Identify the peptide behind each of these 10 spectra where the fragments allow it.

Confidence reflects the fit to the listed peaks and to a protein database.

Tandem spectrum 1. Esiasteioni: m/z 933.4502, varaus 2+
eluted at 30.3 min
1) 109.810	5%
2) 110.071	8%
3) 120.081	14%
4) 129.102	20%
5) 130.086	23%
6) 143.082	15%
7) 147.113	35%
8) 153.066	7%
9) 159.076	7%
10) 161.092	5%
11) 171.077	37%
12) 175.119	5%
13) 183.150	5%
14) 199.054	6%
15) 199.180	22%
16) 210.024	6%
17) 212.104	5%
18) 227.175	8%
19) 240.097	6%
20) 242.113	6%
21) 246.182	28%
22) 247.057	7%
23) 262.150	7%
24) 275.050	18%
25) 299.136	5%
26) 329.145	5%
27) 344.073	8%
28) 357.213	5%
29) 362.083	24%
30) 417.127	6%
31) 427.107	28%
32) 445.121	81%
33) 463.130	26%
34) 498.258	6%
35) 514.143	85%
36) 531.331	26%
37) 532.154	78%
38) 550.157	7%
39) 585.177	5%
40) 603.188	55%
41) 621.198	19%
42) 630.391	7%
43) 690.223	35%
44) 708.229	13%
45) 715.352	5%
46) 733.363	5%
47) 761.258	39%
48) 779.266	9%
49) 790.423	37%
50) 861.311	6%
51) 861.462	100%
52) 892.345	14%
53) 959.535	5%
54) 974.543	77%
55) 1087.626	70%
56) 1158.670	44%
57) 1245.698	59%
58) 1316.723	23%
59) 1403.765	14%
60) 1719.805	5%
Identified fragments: 147.113 y1 | 246.182 y2 | 531.331 y4 | 630.391 y5 | 790.423 y6 | 861.462 y7 | 974.543 y8 | 1087.626 y9 | 1158.670 y10 | 1245.698 y11 | 1316.723 y12 | 1403.765 y13 | 275.050 b2 | 362.083 b3 | 463.130 b4 | 550.157 b5 | 621.198 b6 | 708.229 b7 | 779.266 b8 | 892.345 b9 | 1719.805 b16 | 129.102 y1-H2O | 130.086 y1-NH3 | 357.213 y3-H2O | 344.073 b3-H2O | 445.121 b4-H2O | 532.154 b5-H2O | 603.188 b6-H2O | 690.223 b7-H2O | 761.258 b8-H2O | 247.057 a2 | 159.076 internal SA | 199.180 internal LL-CO | 227.175 internal LL
Potential peptides: {"C[Pyro-carbamidomethyl]MSTSASALLAC[Carbamidomethyl]VREVK": 0.75, "other": 0.25}

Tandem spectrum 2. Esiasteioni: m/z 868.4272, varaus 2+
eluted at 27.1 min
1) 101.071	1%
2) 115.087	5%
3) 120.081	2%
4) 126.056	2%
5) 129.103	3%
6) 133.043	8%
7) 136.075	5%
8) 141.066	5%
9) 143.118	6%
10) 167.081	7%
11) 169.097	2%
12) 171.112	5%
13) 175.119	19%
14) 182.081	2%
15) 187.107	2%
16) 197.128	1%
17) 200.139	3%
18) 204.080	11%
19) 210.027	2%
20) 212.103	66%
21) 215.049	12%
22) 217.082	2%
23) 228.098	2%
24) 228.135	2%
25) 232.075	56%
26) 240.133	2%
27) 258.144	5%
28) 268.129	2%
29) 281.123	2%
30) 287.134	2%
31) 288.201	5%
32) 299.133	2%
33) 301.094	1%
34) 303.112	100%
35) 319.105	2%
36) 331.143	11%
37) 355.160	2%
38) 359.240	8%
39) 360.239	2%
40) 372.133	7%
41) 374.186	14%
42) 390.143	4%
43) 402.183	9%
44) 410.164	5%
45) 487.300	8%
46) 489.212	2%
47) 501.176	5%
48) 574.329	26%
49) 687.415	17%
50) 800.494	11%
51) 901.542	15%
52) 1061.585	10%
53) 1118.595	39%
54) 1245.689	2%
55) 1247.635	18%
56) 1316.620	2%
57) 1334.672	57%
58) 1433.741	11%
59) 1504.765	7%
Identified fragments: 175.119 y1 | 288.201 y2 | 359.240 y3 | 487.300 y4 | 574.329 y5 | 687.415 y6 | 800.494 y7 | 901.542 y8 | 1061.585 y9 | 1118.595 y10 | 1247.635 y11 | 1334.672 y12 | 1433.741 y13 | 1504.765 y14 | 232.075 b2 | 303.112 b3 | 402.183 b4 | 489.212 b5 | 204.080 a2 | 374.186 a4 | 143.118 internal AV-CO | 169.097 internal VS-H2O | 171.112 internal AV | 187.107 internal VS | 217.082 internal SE | 240.133 internal AVS-H2O | 258.144 internal AVS | 287.134 internal SQA | 301.094 internal GC[Carbamidomethyl]T-H2O | 319.105 internal GC[Carbamidomethyl]T | 331.143 internal C[Carbamidomethyl]AV | 101.071 Imm-Q | 133.043 Imm-C(cam)
Potential peptides: {"AC[Carbamidomethyl]AVSEGC[Carbamidomethyl]TLLSQALR": 0.99}
Elemental formula: C70H122N22O25S2
Intensity explained: 76%
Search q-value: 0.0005
Species: Homo sapiens

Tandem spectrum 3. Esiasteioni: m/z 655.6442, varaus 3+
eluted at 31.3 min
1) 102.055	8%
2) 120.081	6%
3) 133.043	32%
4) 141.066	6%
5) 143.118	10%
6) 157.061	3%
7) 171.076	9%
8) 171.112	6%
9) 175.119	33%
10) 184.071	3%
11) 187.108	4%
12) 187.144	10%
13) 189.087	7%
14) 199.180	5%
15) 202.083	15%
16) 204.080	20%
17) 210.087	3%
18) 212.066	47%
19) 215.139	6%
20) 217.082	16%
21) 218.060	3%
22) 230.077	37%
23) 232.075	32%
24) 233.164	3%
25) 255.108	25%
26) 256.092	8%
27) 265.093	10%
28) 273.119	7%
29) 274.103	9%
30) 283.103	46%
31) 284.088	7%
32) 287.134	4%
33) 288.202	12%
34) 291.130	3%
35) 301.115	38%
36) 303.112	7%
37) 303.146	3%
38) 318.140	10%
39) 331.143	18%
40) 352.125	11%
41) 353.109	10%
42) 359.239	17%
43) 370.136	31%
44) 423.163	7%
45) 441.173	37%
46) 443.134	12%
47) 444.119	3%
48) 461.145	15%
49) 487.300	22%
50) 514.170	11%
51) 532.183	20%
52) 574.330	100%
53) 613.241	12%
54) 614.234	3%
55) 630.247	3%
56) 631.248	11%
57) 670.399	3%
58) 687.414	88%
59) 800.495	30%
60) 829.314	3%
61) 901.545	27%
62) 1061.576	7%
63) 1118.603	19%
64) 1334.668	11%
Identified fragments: 175.119 y1 | 288.202 y2 | 359.239 y3 | 487.300 y4 | 574.330 y5 | 687.414 y6 | 800.495 y7 | 901.545 y8 | 1061.576 y9 | 1118.603 y10 | 1334.668 y12 | 230.077 b2 | 301.115 b3 | 461.145 b4 | 532.183 b5 | 631.248 b6 | 212.066 b2-H2O | 283.103 b3-H2O | 284.088 b3-NH3 | 443.134 b4-H2O | 444.119 b4-NH3 | 514.170 b5-H2O | 613.241 b6-H2O | 829.314 b8-H2O | 202.083 a2 | 273.119 a3 | 143.118 internal AV-CO | 171.112 internal AV | 187.108 internal VS | 187.144 internal TL-CO | 189.087 internal SE-CO | 204.080 internal AC[Carbamidomethyl]-CO | 215.139 internal TL | 217.082 internal SE | 218.060 internal GC[Carbamidomethyl] | 232.075 internal AC[Carbamidomethyl] | 256.092 internal SEG-H2O | 274.103 internal SEG | 287.134 internal SQA | 303.112 internal AC[Carbamidomethyl]A | 331.143 internal C[Carbamidomethyl]AV | 102.055 Imm-E | 133.043 Imm-C(cam)
Potential peptides: {"[Formyl]-NSAC[Carbamidomethyl]AVSEGC[Carbamidomethyl]TLLSQALR": 0.80, "NS[Formyl]AC[Carbamidomethyl]AVSEGC[Carbamidomethyl]TLLSQALR": 0.10}
Same sequence; the site is what is uncertain.
Species: Homo sapiens

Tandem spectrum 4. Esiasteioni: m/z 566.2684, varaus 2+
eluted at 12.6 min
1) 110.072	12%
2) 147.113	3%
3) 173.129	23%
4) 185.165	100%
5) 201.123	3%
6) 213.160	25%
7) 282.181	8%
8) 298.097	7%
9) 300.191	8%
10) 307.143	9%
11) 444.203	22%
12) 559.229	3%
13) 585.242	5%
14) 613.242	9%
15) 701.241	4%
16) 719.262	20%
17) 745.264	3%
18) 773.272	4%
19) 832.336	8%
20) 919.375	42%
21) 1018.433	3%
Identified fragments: 147.113 y1 | 307.143 y2 | 444.203 y3 | 559.229 y4 | 832.336 y6 | 919.375 y7 | 213.160 b2 | 300.191 b3 | 282.181 b3-H2O | 185.165 a2 | 298.097 internal HC[Carbamidomethyl] | 110.072 Imm-H
Potential peptides: {"LVSVC[Propionamide]DHC[Carbamidomethyl]K": 0.70, "other": 0.30}

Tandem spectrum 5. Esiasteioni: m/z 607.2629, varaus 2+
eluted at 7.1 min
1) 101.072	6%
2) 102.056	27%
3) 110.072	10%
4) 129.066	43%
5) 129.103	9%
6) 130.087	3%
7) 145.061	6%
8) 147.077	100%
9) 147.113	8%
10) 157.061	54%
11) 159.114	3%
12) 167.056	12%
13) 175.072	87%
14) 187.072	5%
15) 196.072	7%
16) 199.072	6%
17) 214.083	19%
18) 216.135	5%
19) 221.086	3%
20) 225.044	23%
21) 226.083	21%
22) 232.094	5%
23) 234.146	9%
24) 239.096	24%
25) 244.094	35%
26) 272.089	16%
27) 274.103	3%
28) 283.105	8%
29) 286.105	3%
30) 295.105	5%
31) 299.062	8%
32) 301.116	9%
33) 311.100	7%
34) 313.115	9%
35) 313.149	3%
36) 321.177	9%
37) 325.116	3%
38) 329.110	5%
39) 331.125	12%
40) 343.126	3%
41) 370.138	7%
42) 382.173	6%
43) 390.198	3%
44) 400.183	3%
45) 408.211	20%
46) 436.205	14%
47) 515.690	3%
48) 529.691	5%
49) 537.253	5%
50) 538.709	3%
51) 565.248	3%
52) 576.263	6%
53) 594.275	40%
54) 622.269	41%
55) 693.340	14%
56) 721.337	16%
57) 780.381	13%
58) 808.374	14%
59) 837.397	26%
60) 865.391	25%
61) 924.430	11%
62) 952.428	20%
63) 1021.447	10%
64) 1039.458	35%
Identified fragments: 147.113 y1 | 234.146 y2 | 321.177 y3 | 408.211 y4 | 537.253 y5 | 594.275 y6 | 693.340 y7 | 808.374 y8 | 865.391 y9 | 952.428 y10 | 1039.458 y11 | 175.072 b2 | 129.103 y1-H2O | 130.087 y1-NH3 | 216.135 y2-H2O | 390.198 y4-H2O | 576.263 y6-H2O | 1021.447 y11-H2O | 157.061 b2-H2O | 244.094 b3-H2O | 331.125 b4-H2O | 147.077 a2 | 145.061 internal SG | 187.072 internal GE | 214.083 internal SSG-H2O | 232.094 internal SSG | 274.103 internal GES | 102.056 Imm-E
Potential peptides: {"SSSSGS[Formyl]VGESSSK": 0.75, "SSSS[Formyl]GSVGESSSK": 0.05, "other": 0.20}
Same sequence; the site is what is uncertain.

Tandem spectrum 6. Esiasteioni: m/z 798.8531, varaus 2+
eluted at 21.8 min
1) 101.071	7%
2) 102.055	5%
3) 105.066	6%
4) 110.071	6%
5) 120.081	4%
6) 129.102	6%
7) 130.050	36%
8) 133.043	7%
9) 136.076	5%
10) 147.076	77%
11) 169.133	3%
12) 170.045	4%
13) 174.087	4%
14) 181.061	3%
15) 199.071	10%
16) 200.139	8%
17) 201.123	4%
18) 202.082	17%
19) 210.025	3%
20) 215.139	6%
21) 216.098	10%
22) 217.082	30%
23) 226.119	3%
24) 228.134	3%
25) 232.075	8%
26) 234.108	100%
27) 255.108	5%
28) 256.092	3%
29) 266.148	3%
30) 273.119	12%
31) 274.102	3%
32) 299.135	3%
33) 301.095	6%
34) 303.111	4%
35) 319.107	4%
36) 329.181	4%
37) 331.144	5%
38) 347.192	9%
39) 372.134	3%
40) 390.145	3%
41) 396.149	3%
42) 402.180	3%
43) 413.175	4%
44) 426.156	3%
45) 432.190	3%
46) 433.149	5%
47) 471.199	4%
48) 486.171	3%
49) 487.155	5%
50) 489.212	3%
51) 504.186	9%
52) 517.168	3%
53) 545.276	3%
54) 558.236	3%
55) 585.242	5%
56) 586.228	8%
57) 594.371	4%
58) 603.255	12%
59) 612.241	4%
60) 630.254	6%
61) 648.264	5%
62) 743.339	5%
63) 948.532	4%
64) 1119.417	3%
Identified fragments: 147.076 y1 | 234.108 y2 | 347.192 y3 | 202.082 b2 | 273.119 b3 | 433.149 b4 | 504.186 b5 | 603.255 b6 | 130.050 y1-NH3 | 216.098 y2-H2O | 217.082 y2-NH3 | 329.181 y3-H2O | 255.108 b3-H2O | 256.092 b3-NH3 | 486.171 b5-H2O | 487.155 b5-NH3 | 585.242 b6-H2O | 586.228 b6-NH3 | 1119.417 b11-H2O | 174.087 a2 | 201.123 internal LS | 215.139 internal TL | 232.075 internal AC[Carbamidomethyl] | 274.102 internal SEG | 301.095 internal SAC[Carbamidomethyl]-H2O | 303.111 internal AC[Carbamidomethyl]A | 319.107 internal SAC[Carbamidomethyl] | 331.144 internal C[Carbamidomethyl]AV | 390.145 internal SAC[Carbamidomethyl]A | 402.180 internal AC[Carbamidomethyl]AV | 432.190 internal GC[Carbamidomethyl]TL | 101.071 Imm-Q | 102.055 Imm-E | 133.043 Imm-C(cam)
Potential peptides: {"NSAC[Carbamidomethyl]AVSEGC[Carbamidomethyl]TLLSQ": 0.99}
Elemental formula: C62H105N19O26S2
Intensity explained: 77%
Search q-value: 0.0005
Species: Homo sapiens

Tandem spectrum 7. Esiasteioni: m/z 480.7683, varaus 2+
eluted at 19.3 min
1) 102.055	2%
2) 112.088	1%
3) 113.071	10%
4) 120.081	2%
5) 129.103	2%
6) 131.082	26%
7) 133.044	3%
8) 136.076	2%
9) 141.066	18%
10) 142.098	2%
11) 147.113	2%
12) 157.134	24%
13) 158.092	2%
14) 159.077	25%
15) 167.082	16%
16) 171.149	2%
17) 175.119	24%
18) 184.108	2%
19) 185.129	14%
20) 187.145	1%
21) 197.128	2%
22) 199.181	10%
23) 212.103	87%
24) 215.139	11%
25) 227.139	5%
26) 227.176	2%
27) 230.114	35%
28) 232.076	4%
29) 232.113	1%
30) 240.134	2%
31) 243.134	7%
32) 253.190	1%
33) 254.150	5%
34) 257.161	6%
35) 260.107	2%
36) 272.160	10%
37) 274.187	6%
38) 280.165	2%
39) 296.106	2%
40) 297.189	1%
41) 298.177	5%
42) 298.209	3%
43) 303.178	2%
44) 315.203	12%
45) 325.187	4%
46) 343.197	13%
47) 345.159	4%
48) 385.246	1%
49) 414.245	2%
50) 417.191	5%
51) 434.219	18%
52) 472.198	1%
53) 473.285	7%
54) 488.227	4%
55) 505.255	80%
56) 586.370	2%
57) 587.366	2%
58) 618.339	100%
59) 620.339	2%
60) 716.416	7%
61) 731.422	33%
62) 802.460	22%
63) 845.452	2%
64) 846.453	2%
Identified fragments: 175.119 y1 | 274.187 y2 | 434.219 y3 | 505.255 y4 | 618.339 y5 | 731.422 y6 | 802.460 y7 | 159.077 b2 | 230.114 b3 | 343.197 b4 | 158.092 y1-NH3 | 257.161 y2-NH3 | 417.191 y3-NH3 | 488.227 y4-NH3 | 141.066 b2-H2O | 212.103 b3-H2O | 325.187 b4-H2O | 131.082 a2 | 315.203 a4 | 157.134 internal AL-CO | 185.129 internal AL | 199.181 internal LL-CO | 227.176 internal LL | 232.076 internal AC[Carbamidomethyl] | 232.113 internal C[Carbamidomethyl]V-CO | 254.150 internal SAL-H2O | 260.107 internal C[Carbamidomethyl]V | 272.160 internal SAL | 345.159 internal LAC[Carbamidomethyl] | 385.246 internal SALL | 112.088 Imm-R-NH3 | 133.044 Imm-C(cam)
Potential peptides: {"ASALLAC[Carbamidomethyl]VR": 0.99}
Elemental formula: C40H73N13O12S
Intensity explained: 84%
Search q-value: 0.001
Species: Homo sapiens

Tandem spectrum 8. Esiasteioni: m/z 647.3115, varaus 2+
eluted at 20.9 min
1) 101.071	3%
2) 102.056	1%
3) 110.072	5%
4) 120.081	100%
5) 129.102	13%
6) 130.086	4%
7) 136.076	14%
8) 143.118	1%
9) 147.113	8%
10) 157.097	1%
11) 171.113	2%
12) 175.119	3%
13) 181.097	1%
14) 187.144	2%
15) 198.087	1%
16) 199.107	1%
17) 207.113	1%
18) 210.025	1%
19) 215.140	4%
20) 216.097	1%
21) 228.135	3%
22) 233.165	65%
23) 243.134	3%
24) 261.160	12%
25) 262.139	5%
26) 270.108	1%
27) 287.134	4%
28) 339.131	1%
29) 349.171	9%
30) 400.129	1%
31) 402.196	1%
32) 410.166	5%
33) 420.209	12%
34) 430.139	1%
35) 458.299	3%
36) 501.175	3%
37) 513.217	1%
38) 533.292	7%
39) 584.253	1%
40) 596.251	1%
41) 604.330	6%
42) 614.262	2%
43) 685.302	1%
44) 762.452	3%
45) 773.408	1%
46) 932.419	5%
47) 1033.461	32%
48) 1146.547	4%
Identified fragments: 147.113 y1 | 262.139 y2 | 349.171 y3 | 420.209 y4 | 533.292 y5 | 604.330 y6 | 932.419 y9 | 1033.461 y10 | 1146.547 y11 | 261.160 b2 | 129.102 y1-H2O | 130.086 y1-NH3 | 402.196 y4-H2O | 233.165 a2 | 187.144 internal LT-CO | 215.140 internal LT | 270.108 internal TD[Dehydrated]A | 400.129 internal D[Dehydrated]AC[Carbamidomethyl]A | 430.139 internal TD[Dehydrated]AC[Carbamidomethyl] | 120.081 Imm-F
Potential peptides: {"FLTD[Dehydrated]AC[Carbamidomethyl]ALASDK": 0.85, "other": 0.15}
Elemental formula: C56H88N14O19S
Intensity explained: 80%
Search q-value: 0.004
Species: Homo sapiens

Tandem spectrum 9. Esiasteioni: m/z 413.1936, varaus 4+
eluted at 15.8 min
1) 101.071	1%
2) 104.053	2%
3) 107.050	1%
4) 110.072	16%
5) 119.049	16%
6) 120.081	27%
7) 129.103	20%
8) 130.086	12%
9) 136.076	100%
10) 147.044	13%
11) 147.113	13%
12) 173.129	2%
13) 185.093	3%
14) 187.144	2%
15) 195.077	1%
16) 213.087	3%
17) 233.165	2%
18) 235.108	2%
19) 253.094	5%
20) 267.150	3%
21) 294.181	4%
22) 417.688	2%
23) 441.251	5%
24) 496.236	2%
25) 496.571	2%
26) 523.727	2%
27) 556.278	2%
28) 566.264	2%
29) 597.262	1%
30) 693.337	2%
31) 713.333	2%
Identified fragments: 147.113 y1 | 294.181 y2 | 441.251 y3 | 556.278 y4 | 693.337 y5 | 496.236 y11^3 | 129.103 y1-H2O | 130.086 y1-NH3 | 185.093 internal PD-CO | 213.087 internal PD | 253.094 internal DH | 101.071 Imm-Q | 104.053 Imm-M | 110.072 Imm-H | 120.081 Imm-F | 136.076 Imm-Y | 496.571 y11^3 isotope
Potential peptides: {"YPDHMK[Carbamidomethyl]QHDFFK": 0.35, "YPDH[Carbamidomethyl]MKQHDFFK": 0.25, "YPDHM[Carbamidomethyl]KQHDFFK": 0.10, "other": 0.30}
Same sequence; the site is what is uncertain.

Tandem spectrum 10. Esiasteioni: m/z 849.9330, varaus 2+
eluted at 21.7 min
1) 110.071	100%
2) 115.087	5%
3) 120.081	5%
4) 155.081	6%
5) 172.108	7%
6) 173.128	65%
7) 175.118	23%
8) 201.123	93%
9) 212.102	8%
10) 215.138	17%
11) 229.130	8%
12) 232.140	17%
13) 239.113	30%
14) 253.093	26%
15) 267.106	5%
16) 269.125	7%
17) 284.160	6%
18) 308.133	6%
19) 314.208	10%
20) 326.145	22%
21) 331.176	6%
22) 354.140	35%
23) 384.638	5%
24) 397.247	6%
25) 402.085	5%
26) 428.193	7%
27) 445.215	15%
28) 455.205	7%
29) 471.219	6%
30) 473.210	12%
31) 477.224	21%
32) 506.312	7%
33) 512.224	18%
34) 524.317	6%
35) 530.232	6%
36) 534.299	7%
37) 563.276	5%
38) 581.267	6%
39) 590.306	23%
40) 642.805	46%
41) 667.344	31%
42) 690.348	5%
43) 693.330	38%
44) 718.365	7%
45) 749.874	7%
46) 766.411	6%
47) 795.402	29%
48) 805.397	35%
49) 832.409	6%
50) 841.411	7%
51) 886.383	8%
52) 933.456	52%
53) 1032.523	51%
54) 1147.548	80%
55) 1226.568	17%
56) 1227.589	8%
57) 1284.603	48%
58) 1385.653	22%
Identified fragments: 175.118 y1 | 232.140 y2 | 477.224 y4 | 590.306 y5 | 718.365 y6 | 805.397 y7 | 933.456 y8 | 1032.523 y9 | 1147.548 y10 | 1284.603 y11 | 642.805 y11^2 | 1385.653 y12 | 693.330 y12^2 | 749.874 y13^2 | 201.123 b2 | 314.208 b3 | 667.344 b6 | 766.411 b7 | 397.247 b4-H2O | 534.299 b5-H2O | 173.128 a2 | 841.411 precursor-NH3^2 | 215.138 internal LT | 239.113 internal TH | 253.093 internal HD | 354.140 internal THD | 110.071 Imm-H
Potential peptides: {"SILTHDVQSQLNMGR": 0.99}
Elemental formula: C70H119N23O24S
Intensity explained: 77%
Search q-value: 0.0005
Species: Homo sapiens

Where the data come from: The specimen is from Homo sapiens. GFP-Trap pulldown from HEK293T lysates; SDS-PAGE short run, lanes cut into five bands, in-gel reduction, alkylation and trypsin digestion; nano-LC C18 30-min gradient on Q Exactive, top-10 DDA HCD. Sample details: strain: HEK293T; material: cell lysate; genotype: transient expression of GFP-TLNRD1; treatment: GFP-TLNRD1 bait; medium: DMEM with 10% fetal bovine serum; extract: GFP-Trap pulldown. Digestion protease: trypsin. How were the spectra acquired? On Orbitrap Fusion Lumos, using HCD.